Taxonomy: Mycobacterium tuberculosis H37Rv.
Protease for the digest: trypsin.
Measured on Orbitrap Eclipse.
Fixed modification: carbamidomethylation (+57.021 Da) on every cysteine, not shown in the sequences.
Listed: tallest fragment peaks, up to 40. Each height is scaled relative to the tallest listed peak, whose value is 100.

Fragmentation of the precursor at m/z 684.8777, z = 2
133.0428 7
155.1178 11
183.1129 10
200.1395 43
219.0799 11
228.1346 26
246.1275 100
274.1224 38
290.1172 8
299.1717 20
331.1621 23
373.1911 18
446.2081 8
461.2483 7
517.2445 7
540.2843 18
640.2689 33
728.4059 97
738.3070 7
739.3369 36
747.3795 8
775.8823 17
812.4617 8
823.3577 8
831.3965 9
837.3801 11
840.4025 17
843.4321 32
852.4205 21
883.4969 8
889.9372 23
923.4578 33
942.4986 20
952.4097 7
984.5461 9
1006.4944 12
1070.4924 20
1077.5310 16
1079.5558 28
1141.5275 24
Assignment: AAELTAAELGPAVR 60%
Precursor neutral mass: 1367.741 Da
Assigned peaks:
| m/z | ion |
|---|---|
| 812.46 | y8 |
| 883.50 | y9 |
| 984.55 | y10 |
Likely interfering peptide: NLAM[Oxidation]ALVGDHPGAS (2+), giving b2 228.13, b3 299.17, y4 331.16, b4 446.21, b5 517.24, y7 640.27, y8 739.34, y9 852.42, y10 923.46, y11 1070.49, y12 1141.53